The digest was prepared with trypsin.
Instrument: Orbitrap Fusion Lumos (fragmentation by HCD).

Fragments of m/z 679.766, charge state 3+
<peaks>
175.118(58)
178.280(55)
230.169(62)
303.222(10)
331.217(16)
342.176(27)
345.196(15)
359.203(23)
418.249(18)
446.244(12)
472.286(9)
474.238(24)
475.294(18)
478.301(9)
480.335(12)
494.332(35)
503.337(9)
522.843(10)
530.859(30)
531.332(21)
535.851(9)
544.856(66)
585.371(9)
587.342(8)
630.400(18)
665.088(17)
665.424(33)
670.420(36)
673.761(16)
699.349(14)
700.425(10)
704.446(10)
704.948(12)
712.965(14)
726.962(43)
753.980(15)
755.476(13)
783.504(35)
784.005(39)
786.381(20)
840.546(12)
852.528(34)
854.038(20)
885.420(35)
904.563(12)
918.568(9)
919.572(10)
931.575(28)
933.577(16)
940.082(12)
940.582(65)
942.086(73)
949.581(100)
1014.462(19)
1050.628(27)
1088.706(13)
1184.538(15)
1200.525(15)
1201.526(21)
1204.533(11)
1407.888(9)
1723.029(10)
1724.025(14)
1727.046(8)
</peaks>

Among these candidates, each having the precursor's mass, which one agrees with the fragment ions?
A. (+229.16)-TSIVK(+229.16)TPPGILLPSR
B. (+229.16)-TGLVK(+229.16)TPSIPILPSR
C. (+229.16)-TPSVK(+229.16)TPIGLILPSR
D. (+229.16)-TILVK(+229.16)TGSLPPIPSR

A, which is (+229.16)-TSIVK(+229.16)TPPGILLPSR. Tally of matched b and y ions: 23 for A, 8 for B, 10 for C and 6 for D.

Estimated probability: 99%
Assigned peaks:
175.118 y1
230.169 cleaved tag
303.222 a1
331.217 b1
342.176 y3-NH3
359.203 y3
418.249 b2
472.286 y4
475.294 y9++
478.301 internal PPGIL
494.332 b5++
503.337 a3
531.332 b3
535.851 b6-H2O++
544.856 b6++
585.371 y5
630.400 b4
670.420 b9++
673.761 prec-H2O+++
704.446 y11++
704.948 y11++ iso1
726.962 b10++
753.980 y12++
755.476 y7
783.504 b11++
784.005 b11++ iso1
852.528 y8
854.038 y14++
931.575 y9-H2O
949.581 y9
1050.628 y10
1088.706 b6
1407.888 y11